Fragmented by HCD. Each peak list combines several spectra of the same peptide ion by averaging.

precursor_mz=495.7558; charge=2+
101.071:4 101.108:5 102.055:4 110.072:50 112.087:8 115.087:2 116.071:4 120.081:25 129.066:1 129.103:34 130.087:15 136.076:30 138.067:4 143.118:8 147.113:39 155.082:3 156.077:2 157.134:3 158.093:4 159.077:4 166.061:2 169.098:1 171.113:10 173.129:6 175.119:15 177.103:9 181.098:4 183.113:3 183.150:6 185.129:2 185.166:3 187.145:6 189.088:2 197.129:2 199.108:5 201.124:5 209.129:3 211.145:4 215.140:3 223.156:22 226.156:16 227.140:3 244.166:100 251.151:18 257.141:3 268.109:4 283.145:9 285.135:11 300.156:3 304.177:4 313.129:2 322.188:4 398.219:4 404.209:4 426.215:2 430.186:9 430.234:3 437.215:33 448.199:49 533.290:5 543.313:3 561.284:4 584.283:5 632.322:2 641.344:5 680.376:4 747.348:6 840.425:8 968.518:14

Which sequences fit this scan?
1. YFHIADPK, 0.99

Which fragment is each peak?
147.113 y1 | 244.166 y2 | 430.234 y4 | 543.313 y5 | 680.376 y6 | 448.199 b3 | 561.284 b4 | 632.322 b5 | 747.348 b6 | 129.103 y1-H2O | 130.087 y1-NH3 | 226.156 y2-H2O | 227.140 y2-NH3 | 430.186 b3-H2O | 283.145 a2 | 533.290 a4 | 157.134 int. IA-CO | 185.129 int. IA | 223.156 int. HI-CO | 251.151 int. HI | 257.141 int. FH-CO | 285.135 int. FH | 300.156 int. IAD | 322.188 int. HIA | 398.219 int. FHI | 437.215 int. HIAD | 101.108 imm(K) | 110.072 imm(H) | 120.081 imm(F) | 136.076 imm(Y)